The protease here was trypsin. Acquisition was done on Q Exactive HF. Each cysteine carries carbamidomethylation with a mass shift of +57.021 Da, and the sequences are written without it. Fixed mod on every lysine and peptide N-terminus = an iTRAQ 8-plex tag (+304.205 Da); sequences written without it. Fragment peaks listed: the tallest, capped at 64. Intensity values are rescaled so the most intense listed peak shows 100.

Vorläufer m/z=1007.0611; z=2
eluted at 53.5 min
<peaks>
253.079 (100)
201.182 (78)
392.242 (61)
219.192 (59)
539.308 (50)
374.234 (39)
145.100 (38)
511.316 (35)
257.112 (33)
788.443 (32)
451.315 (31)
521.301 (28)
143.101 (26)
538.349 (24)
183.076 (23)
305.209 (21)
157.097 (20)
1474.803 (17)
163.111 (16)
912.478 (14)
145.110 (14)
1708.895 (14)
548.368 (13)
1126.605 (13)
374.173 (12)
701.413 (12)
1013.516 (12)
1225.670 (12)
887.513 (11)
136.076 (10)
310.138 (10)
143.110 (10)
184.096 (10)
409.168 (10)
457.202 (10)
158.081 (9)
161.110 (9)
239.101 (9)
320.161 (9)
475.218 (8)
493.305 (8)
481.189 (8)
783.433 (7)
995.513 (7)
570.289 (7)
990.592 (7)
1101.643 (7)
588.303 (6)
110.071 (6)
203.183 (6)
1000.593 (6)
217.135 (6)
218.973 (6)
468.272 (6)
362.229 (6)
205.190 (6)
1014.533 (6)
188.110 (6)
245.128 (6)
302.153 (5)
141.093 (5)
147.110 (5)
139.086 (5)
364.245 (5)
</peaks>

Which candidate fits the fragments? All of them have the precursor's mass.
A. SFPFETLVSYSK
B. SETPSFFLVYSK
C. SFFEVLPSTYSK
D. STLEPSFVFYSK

A fits best.

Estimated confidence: 99%
Peak annotations: 451.315 y1 | 538.349 y2 | 701.413 y3 | 788.443 y4 | 887.513 y5 | 1000.593 y6 | 1101.643 y7 | 1474.803 y10 | 392.242 b1 | 539.308 b2 | 783.433 b4 | 912.478 b5 | 1013.516 b6 | 1126.605 b7 | 1225.670 b8 | 521.301 b2-H2O | 995.513 b6-H2O | 364.245 a1 | 511.316 a2 | 475.218 internal-PFET | 588.303 internal-PFETL | 136.076 imm Y | 305.209 whole tag